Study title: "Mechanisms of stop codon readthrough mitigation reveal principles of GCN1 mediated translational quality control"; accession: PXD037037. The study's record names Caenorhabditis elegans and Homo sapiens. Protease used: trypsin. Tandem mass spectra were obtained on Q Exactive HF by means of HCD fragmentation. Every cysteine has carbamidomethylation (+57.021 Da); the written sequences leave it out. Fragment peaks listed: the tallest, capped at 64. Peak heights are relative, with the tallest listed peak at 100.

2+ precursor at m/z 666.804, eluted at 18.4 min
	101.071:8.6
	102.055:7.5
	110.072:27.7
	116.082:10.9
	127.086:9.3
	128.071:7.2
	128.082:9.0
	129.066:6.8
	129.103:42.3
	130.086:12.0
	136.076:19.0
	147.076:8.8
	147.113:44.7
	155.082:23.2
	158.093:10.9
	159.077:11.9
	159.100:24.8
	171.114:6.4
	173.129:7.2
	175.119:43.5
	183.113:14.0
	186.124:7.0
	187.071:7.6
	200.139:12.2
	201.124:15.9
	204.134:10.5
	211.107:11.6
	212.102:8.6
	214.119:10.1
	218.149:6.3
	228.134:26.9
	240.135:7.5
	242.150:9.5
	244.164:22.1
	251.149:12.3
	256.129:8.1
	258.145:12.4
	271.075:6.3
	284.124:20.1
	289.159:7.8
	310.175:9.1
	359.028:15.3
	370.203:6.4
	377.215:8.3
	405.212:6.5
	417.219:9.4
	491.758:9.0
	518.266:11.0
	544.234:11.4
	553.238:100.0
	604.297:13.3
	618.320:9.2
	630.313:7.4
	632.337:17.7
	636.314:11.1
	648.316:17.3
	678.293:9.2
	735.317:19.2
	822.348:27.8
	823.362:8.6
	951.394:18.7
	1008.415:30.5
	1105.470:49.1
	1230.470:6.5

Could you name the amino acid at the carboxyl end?
The residue is arginine (R).

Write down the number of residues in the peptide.
A total of 12 residues.

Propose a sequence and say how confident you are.
INPGESGCTQNR (confident)

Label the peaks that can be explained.
y1: 175.119
y2: 289.159
y3: 417.219
y4: 518.266
y5: 678.293
y6: 735.317
y7: 822.348
y8: 951.394
y9: 1008.415
y10: 1105.470
y10 2+: 553.238
b2: 228.134
y1-NH3: 158.093
y10-H2O 2+: 544.234
b2-NH3: 211.107
a2: 200.139
int(PGE): 284.124
imm Q: 101.071
imm E: 102.055

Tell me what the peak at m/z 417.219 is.
The identity of the m/z 417.219 peak is y3: the last 3 residues (QNR), charge 1+.

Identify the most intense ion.
What appears at m/z 553.238 is y10 2+, namely the last 10 residues (PGESGCTQNR), charge 2+.

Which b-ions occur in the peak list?
b2.

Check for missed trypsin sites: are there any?
None were missed.